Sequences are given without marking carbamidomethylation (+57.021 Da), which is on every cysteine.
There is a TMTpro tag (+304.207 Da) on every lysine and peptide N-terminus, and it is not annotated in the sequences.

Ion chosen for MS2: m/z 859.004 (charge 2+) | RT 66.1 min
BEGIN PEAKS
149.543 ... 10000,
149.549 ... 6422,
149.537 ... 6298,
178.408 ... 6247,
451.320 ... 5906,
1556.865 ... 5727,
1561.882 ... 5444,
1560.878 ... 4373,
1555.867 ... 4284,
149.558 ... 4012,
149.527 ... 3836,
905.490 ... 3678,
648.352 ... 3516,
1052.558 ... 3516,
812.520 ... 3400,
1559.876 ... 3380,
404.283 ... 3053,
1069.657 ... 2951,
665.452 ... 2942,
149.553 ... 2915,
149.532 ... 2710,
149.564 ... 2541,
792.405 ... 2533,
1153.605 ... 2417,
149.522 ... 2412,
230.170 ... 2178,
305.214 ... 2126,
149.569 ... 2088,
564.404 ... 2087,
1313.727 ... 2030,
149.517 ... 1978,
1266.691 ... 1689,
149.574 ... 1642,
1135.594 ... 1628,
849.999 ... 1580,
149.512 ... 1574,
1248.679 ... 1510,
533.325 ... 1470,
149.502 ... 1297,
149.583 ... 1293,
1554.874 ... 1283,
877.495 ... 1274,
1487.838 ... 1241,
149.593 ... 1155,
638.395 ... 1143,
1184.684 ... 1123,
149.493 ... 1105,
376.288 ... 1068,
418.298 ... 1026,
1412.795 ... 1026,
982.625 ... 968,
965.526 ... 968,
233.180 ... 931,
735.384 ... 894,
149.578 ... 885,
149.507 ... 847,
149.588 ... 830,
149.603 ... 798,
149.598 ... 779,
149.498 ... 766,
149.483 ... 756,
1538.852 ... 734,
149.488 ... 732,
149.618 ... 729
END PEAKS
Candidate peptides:
1. VEDSGIFTIK	0.99
Modified residues: only the fixed ones; Chemical formula: C66[13C]14H131N13[15N]4O23; Share of listed intensity explained: 35%; Cleavages seen: 9 of 9; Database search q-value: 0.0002; Order not fixed by the main ion series: none
Peaks accounted for:
BEGIN PEAKS
149.543 ... 10000 unassigned,
149.549 ... 6422 unassigned,
149.537 ... 6298 unassigned,
178.408 ... 6247 unassigned,
451.320 ... 5906 y1,
1556.865 ... 5727 unassigned,
1561.882 ... 5444 unassigned,
1560.878 ... 4373 unassigned,
1555.867 ... 4284 unassigned,
149.558 ... 4012 unassigned,
149.527 ... 3836 unassigned,
905.490 ... 3678 b6,
648.352 ... 3516 b3,
1052.558 ... 3516 b7,
812.520 ... 3400 y4,
1559.876 ... 3380 unassigned,
404.283 ... 3053 b1,
1069.657 ... 2951 y7,
665.452 ... 2942 y3,
149.553 ... 2915 unassigned,
149.532 ... 2710 unassigned,
149.564 ... 2541 unassigned,
792.405 ... 2533 b5,
1153.605 ... 2417 b8,
149.522 ... 2412 unassigned,
230.170 ... 2178 unassigned,
305.214 ... 2126 whole tag,
149.569 ... 2088 unassigned,
564.404 ... 2087 y2,
1313.727 ... 2030 y9,
149.517 ... 1978 unassigned,
1266.691 ... 1689 b9,
149.574 ... 1642 unassigned,
1135.594 ... 1628 b8-H2O,
849.999 ... 1580 precursor-H2O++,
149.512 ... 1574 unassigned,
1248.679 ... 1510 b9-H2O,
533.325 ... 1470 b2,
149.502 ... 1297 unassigned,
149.583 ... 1293 unassigned,
1554.874 ... 1283 unassigned,
877.495 ... 1274 a6,
1487.838 ... 1241 unassigned,
149.593 ... 1155 unassigned,
638.395 ... 1143 unassigned,
1184.684 ... 1123 y8,
149.493 ... 1105 unassigned,
376.288 ... 1068 a1,
418.298 ... 1026 unassigned,
1412.795 ... 1026 unassigned,
982.625 ... 968 y6,
965.526 ... 968 unassigned,
233.180 ... 931 unassigned,
735.384 ... 894 b4,
149.578 ... 885 unassigned,
149.507 ... 847 unassigned,
149.588 ... 830 unassigned,
149.603 ... 798 unassigned,
149.598 ... 779 unassigned,
149.498 ... 766 unassigned,
149.483 ... 756 unassigned,
1538.852 ... 734 unassigned,
149.488 ... 732 unassigned,
149.618 ... 729 unassigned
END PEAKS

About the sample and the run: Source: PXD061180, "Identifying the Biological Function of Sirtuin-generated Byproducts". The sample was obtained from Homo sapiens. Experimental condition: strain: HCT116; material: cell lysate; extract: soluble fraction after 48-58 °C heat gradient; multiplexed treatments: water control, O-acetyl-ADP-ribose, ADP-ribose, nicotinamide, NAD, AMP (1 mM each). The sample was digested using trypsin. Peptides were fragmented with HCD and the spectra were recorded on Orbitrap Fusion Lumos.